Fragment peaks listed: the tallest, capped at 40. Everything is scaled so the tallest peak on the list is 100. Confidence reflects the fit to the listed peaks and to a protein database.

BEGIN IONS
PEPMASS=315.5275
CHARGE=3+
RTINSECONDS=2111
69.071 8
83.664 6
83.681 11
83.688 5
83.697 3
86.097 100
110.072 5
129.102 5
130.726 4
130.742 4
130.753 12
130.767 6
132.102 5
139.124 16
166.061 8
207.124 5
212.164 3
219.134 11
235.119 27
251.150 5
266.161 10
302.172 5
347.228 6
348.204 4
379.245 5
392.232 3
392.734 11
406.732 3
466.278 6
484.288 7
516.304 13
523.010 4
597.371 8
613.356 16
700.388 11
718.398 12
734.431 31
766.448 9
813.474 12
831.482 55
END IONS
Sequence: IPHIHKSL, probability 0.99
PTMs: none
Molecular formula: C44H73N13O10
Calculated mass: 943.5603 Da
Intensity explained: 71%
Measured neutral mass: 943.561 Da
Order not shown by the fragments: none
Ion assignments: 86.097 is immonium L/I, 110.072 is immonium H, 132.102 is y1+, 207.124 is int. PH-CO, 219.134 is y2+, 235.119 is int. PH, 251.150 is int. HI, 266.161 is int. HK, 347.228 is y3+, 348.204 is b3+, 379.245 is int. IHK, 466.278 is y4-H2O+, 484.288 is y4+, 516.304 is int. HIHK, 597.371 is y5+, 613.356 is int. PHIHK, 700.388 is int. PHIHKS, 734.431 is y6+, 813.474 is b7+, 831.482 is y7+

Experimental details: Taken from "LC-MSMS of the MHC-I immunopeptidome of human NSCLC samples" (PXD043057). The analysed material came from Homo sapiens. Experimental condition: material: lung tumor tissue; clinical group: non-small cell lung carcinoma; extract: MHC class I immunoprecipitation (W6/32), eluted peptides. Which protease was used? None; the peptides were measured undigested. Instrument for these spectra: orbitrap.